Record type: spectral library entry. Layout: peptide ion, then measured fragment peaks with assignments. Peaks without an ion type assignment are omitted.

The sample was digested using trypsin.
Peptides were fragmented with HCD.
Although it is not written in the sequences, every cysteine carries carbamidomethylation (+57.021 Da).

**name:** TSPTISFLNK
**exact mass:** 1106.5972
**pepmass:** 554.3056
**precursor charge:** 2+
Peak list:
120.080 : 56 "imm. F" | 129.102 : 97 "y(1)-18" | 147.113 : 44 "y(1)" | 161.093 : 73 "a(2)" | 171.113 : 71 "internal PT-28" |
181.097 : 26 "internal PT-18" | 189.087 : 47 "b(2)" | 199.108 : 62 "internal PT" | 261.157 : 69 "y(2)" | 374.239 : 44 "y(3)" |
460.266 : 100 "y(8)^2" | 608.344 : 59 "y(5)" | 721.433 : 49 "y(6)" | 822.470 : 75 "y(7)" | 919.524 : 48 "y(8)"
$$$$
Posterior probability: 99%

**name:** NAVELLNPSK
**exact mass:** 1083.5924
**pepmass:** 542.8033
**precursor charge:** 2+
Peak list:
129.102 : 96 "y(1)-18" | 130.086 : 25 "y(1)-17" | 143.118 : 19 "internal AV-28" | 147.113 : 34 "y(1)" | 158.092 : 100 "a(2)" |
171.113 : 11 "internal AV" | 186.087 : 80 "b(2)" | 201.124 : 15 "internal VE-28" | 215.140 : 15 "internal EL-28" | 228.135 : 10 "internal LN" |
229.119 : 13 "internal VE" | 243.135 : 9 "internal EL" | 285.155 : 47 "b(3)" | 313.189 : 10 "y(3)-18" | 331.197 : 98 "y(3)" |
414.199 : 11 "b(4)" | 428.214 : 17 "y(4)-17" | 445.241 : 38 "y(4)" | 558.327 : 25 "y(5)" | 671.407 : 25 "y(6)" |
782.433 : 14 "y(7)-18" | 800.446 : 57 "y(7)" | 899.519 : 40 "y(8)"
$$$$
Posterior probability: 99%